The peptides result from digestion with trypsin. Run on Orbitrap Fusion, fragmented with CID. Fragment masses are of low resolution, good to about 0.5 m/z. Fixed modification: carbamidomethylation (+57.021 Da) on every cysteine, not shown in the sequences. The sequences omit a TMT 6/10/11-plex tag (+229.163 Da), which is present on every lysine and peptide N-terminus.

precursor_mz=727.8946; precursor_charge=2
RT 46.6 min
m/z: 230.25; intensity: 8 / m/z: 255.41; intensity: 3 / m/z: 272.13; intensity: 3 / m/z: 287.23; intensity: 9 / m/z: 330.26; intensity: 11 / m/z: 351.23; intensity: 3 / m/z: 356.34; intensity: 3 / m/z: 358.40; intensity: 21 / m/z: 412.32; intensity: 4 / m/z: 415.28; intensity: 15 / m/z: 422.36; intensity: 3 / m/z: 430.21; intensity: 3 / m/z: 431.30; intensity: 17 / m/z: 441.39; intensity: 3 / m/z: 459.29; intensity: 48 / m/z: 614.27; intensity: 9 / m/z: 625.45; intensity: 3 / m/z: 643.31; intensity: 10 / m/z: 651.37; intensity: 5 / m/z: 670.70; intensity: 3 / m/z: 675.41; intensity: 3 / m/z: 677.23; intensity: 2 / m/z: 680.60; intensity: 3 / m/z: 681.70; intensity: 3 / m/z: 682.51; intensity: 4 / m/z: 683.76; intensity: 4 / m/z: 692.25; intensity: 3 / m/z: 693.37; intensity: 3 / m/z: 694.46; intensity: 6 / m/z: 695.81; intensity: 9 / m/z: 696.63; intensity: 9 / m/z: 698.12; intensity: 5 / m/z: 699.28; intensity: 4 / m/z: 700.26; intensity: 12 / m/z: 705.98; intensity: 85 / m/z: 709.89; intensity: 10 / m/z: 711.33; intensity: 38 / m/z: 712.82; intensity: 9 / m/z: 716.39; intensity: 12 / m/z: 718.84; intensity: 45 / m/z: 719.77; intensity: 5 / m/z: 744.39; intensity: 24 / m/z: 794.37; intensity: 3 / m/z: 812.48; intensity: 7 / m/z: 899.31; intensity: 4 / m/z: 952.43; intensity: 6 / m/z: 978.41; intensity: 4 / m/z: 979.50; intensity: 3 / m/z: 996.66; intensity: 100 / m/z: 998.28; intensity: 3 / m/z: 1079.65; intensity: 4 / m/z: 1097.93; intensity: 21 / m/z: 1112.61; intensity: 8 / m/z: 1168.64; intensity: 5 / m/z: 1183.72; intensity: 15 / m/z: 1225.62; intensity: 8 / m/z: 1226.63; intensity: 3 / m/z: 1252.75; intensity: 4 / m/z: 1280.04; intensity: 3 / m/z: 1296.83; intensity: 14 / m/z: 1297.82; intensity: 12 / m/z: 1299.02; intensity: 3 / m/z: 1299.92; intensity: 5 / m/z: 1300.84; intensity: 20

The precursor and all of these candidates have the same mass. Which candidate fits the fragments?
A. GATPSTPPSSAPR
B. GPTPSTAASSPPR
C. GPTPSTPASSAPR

A (GATPSTPPSSAPR). Number of matched b and y ions: 17 for A, 5 for B and 6 for C.

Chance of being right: 0.99
Fragment ions: 272.13: y2, 430.21: y4, 614.27: y6, 711.33: y7, 356.34: y7++, 812.48: y8, 996.66: y10, 1168.64: y12, 287.23: b1, 358.40: b2, 459.29: b3, 643.31: b5, 744.39: b6, 1112.61: b10, 1183.72: b11, 412.32: y4-H2O, 694.46: y7-NH3, 794.37: y8-H2O, 978.41: y10-H2O, 1079.65: y11-H2O, 625.45: b5-H2O, 330.26: a2, 431.30: a3, 716.39: a6, 1252.75: a12, 718.84: precursor-H2O++